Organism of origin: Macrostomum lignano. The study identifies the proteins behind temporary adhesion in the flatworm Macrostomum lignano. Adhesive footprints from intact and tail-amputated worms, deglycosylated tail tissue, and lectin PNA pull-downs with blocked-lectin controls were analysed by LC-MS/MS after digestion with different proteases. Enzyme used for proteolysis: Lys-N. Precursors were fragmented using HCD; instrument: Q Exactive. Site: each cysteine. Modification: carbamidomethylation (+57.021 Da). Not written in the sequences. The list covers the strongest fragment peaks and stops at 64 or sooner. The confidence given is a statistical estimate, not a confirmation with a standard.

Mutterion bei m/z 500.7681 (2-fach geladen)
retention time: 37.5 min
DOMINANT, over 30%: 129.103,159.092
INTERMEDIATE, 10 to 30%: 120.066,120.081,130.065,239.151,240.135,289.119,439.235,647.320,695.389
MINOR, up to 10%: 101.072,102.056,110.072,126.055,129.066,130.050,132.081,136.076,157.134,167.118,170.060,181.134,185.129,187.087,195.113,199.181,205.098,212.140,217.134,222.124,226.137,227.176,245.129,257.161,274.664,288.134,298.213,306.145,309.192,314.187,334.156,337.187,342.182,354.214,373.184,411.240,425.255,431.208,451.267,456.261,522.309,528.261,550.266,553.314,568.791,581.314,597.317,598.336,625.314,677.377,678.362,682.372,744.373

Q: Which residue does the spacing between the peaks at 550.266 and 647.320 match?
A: Gap: 97.054 | Match: proline (P) | Residue mass: 97.053

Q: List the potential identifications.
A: KQPPPFWT (very high)

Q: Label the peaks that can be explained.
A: 101.07 -> Q immonium, 102.06 -> y1-18, 120.07 -> y1, 120.08 -> F immonium, 159.09 -> W immonium, 167.12 -> internal PP-28, 195.11 -> internal PP, 217.13 -> b4-18^2, 226.14 -> b4^2, 239.15 -> b2-18, 240.14 -> b2-17, 245.13 -> internal PF, 257.16 -> b2, 274.66 -> b5^2, 288.13 -> y2-18, 306.15 -> y2, 334.16 -> internal FW, 337.19 -> b3-17, 342.18 -> internal PPF, 354.21 -> b3, 431.21 -> internal PFW, 439.24 -> internal PPPF, 451.27 -> b4, 528.26 -> internal PPFW, 550.27 -> y4, 625.31 -> internal PPPFW, 647.32 -> y5, 677.38 -> b6-18, 678.36 -> b6-17, 695.39 -> b6, 744.37 -> y6

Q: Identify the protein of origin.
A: VWFA domain-containing protein (A0A1I8JFZ9), residues 980 to 987 (other genes whose proteins hold it: 11).

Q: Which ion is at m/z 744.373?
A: The peak at m/z 744.373 is y6: the last 6 residues (PPPFWT), charge 1+.

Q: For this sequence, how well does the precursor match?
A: Using the theoretical m/z of 500.7662, one obtains an error of +3.8 ppm.